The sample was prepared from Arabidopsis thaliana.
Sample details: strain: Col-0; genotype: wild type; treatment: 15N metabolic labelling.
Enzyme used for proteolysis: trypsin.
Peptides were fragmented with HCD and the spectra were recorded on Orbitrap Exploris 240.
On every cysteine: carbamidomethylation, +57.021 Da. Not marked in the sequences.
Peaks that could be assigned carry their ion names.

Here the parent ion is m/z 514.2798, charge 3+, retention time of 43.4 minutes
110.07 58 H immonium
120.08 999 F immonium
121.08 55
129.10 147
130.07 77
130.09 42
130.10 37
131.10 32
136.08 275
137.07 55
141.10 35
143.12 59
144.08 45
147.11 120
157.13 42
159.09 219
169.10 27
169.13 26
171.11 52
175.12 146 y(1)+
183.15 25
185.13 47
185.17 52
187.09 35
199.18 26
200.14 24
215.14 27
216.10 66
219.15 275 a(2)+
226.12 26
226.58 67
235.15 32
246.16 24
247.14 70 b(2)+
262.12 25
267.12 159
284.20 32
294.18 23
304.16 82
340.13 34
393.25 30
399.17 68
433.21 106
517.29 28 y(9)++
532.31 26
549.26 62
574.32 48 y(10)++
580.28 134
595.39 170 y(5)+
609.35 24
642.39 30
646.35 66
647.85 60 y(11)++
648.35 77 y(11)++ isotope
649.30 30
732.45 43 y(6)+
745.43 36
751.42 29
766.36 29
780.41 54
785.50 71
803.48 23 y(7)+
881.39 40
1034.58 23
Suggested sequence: FVFNTEAHPLPIR [very high]
Explained intensity: 40%
Cleavages seen: 7 of 12
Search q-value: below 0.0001
Residues whose order the peaks leave open: F1-V2, T5-E6, P9-I12